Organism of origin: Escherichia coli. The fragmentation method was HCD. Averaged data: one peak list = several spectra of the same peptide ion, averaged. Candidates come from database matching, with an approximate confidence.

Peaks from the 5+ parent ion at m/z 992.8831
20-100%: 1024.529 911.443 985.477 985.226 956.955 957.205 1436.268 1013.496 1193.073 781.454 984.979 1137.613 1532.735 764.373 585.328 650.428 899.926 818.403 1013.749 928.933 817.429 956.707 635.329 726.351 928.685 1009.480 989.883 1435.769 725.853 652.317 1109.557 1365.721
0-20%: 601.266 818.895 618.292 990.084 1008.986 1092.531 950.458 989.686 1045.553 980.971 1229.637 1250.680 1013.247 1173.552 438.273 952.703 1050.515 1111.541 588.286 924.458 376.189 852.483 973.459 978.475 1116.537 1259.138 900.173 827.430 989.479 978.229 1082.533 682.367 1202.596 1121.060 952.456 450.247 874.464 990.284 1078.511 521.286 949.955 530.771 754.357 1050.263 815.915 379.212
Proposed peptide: KQWHETLHDQFGQYFAVDNVLYHEKTDHQDLIIFENAAFGR
Certainty: 0.99
PTMs: none
Formula: C227H323N61O66
Matched intensity: 35%
Cleavages seen: 21 of 40
From protein: Polyamine aminopropyltransferase (speE, P09158)
Protein positions: 5-45
Taxon: Escherichia coli
Order not shown by the fragments: K1-H8, Q13-Y14, V17-V20, H23-D27, H28-Q29, D30-L31, F39-R41
Assigned peaks:
y(3): 379.21
y(4): 450.25
y(5): 521.29
b(8)++: 530.77
b(9)++: 588.29
y(6): 635.33
b(10)++: 652.32
b(11)++: 725.85
b(11)++ iso1: 726.35
b(12)++: 754.36
y(7): 764.37
y(14)++: 815.92
b(14)++: 899.93
y(8): 911.44
b(15)++: 973.46
precursor-NH3^5: 989.48
precursor-NH3^5 iso1: 989.69
precursor-NH3^5 iso2: 989.88
precursor-NH3^5 iso3: 990.08
b(16)++: 1008.99
b(16)++ iso1: 1009.48
y(9): 1024.53
y(19)++: 1121.06
y(10): 1137.61
y(20)++: 1202.60
y(21)++: 1259.14
y(12): 1365.72